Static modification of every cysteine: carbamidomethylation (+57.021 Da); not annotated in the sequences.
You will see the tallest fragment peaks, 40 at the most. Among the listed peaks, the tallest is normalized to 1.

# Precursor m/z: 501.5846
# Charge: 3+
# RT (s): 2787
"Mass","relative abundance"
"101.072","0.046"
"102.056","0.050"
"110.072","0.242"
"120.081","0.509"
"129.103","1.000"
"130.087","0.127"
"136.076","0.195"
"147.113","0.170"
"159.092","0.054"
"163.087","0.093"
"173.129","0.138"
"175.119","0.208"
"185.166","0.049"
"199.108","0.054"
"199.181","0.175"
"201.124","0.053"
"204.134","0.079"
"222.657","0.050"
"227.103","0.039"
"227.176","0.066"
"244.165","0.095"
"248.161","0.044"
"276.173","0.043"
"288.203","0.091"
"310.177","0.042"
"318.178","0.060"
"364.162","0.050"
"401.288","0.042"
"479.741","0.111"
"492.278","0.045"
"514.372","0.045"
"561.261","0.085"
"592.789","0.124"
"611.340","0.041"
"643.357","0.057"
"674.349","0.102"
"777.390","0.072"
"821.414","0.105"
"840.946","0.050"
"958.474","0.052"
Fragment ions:
- 147.113: y1 +K
- 204.134: y2 +G
- 318.178: y3 +N
- 561.261: y5 +NE
- 674.349: y6 +L
- 821.414: y7 +F
- 958.474: y8 +H
- 479.741: y8 2+
- 592.789: y10 2+ +PE
- 129.103: y1-H2O
- 130.087: y1-NH3
- 163.087: a1
- 364.162: internal PEH
- 102.056: immonium E
- 110.072: immonium H
- 120.081: immonium F
Top hit: [Carbamyl]-FKPEHFLNENGK
Reliability: secure
Alternatives: -
Calculated mass: 1501.7314 Da
Precursor error: +0.4 ppm
Source protein: Cytochrome P450 2E1 (CYP2E1, P05181)
Protein positions: 409-420
Protein's organism: Homo sapiens
Measured neutral mass: 1501.732 Da
Residues the ladder does not order: F1-K2, P3-E4, N8-E9

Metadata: Organism(s): Homo sapiens. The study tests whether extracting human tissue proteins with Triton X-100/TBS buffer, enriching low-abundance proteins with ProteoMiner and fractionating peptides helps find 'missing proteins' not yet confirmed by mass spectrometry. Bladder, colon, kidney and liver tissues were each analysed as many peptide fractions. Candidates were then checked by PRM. Recorded for this sample: material: liver tissue; method: LC-MS/MS, Q Exactive HF. Proteins were proteolysed with trypsin. The fragments were produced by HCD.